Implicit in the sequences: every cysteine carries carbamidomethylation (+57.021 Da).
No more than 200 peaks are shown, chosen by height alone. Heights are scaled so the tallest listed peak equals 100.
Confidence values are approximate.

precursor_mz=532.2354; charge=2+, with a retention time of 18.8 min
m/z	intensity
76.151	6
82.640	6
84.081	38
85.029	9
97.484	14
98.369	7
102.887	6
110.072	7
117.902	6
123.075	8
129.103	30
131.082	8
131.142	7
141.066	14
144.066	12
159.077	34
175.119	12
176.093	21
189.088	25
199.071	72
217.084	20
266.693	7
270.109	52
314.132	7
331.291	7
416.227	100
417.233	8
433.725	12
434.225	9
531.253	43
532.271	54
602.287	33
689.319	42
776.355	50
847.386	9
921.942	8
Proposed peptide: DTASSAN[Deamidated]GPSR
Chance of being right: 0.98
Competing matches: -
Modified residues: deamidation on N7
Matched intensity: 59%
Protein match: BAG family molecular chaperone regulator 3 (Bag3, Q9JLV1)
Protein positions: 63-73
Taxon: Mus musculus
Measured neutral mass: 1062.456 Da
Peaks accounted for: 131.082 internal AS-CO, 141.066 internal AS-H2O, 159.077 internal AS, 175.119 y1, 189.088 a2, 199.071 b2-H2O, 217.084 b2, 270.109 b3-H2O, 416.227 y4, 417.233 y4 iso1, 602.287 y6, 689.319 y7, 776.355 y8, 847.386 y9

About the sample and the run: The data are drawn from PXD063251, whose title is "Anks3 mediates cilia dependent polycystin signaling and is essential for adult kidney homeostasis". Species: Mus musculus. The study asks how Anks3 mediates cilia-dependent polycystin signaling in the kidney. Anks3 was immunoprecipitated from primary kidney cell cultures of an inducible Pkd1 conditional mouse line, with (Pkd1 knockout) or without (wild type) in vitro doxycycline induction, three mice each. The Anks3 interactors and phosphorylation changes were compared by label-free proteomics. Anti-Anks3 immunoprecipitation with Protein G magnetic beads; SDS-PAGE, 75 kDa band excised, in-gel reduction, alkylation and trypsin digestion; nanoACQUITY C18 nanoLC, Orbitrap HCD MS/MS, label-free quantitation, triplicate injections. Conditions of this sample: strain: Pkd1 flox/flox; Pax8rtTA; TetOCre; material: primary kidney cell culture; extract: anti-Anks3 immunoprecipitate, 75 kDa gel band. Proteins were cut into peptides with trypsin. The peptides were measured on Q Exactive Plus.